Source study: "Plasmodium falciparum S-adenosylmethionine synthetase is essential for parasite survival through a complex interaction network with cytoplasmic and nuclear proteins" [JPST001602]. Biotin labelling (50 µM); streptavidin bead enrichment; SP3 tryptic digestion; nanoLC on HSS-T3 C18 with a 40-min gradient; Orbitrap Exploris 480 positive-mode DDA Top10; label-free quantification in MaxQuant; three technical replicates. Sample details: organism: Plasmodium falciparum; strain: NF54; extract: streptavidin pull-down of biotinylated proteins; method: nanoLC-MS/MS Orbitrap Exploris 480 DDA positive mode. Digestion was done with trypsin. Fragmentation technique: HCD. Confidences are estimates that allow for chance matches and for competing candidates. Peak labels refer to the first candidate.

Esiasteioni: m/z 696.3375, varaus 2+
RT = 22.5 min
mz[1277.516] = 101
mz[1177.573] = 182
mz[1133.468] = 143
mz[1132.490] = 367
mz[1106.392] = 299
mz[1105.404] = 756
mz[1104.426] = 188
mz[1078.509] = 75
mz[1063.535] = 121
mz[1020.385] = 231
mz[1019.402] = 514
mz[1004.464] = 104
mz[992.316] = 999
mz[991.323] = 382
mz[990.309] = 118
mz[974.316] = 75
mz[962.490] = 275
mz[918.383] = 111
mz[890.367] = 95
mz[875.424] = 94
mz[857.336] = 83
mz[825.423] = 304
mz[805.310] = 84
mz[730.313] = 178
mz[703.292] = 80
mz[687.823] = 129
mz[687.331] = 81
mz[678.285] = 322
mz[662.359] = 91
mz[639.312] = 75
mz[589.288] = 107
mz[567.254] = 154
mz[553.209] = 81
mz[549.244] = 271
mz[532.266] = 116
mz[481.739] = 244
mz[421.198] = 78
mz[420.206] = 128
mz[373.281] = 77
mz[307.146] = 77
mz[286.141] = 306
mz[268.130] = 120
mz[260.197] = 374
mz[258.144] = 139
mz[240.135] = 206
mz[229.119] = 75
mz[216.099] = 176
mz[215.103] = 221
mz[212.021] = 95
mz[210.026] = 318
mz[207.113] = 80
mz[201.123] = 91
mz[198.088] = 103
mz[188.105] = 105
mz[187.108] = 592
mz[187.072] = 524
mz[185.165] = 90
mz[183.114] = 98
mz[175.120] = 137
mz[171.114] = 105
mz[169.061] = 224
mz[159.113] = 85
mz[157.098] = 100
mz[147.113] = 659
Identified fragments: y1 = 147.113, a2 = 187.108, b2 = 215.103, y2 = 260.197, y3 = 373.281, y7²⁺ = 481.739, y8²⁺ = 532.266, b5-H2O = 549.244, b5 = 567.254, y9²⁺ = 589.288, y5 = 662.359, p-H2O²⁺ = 687.331, p-NH3²⁺ = 687.823, b6 = 730.313, y6 = 825.423, y7 = 962.490, b8 = 1019.402, y8 = 1063.535, b9 = 1132.490, y9 = 1177.573
Leading candidate: DVNTHYC(+57.02)EIIK
Conf.: secure
Modifications: carbamidomethylation on C7 | Molecular formula: C60H94N16O20S | Calculated mass: 1390.6551 Da | Precursor error: +3.8 ppm | Explained intensity: 39% | Backbone bonds with an ion: 8 of 10 | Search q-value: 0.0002 | Order taken from the database: D1-V2, C7-E8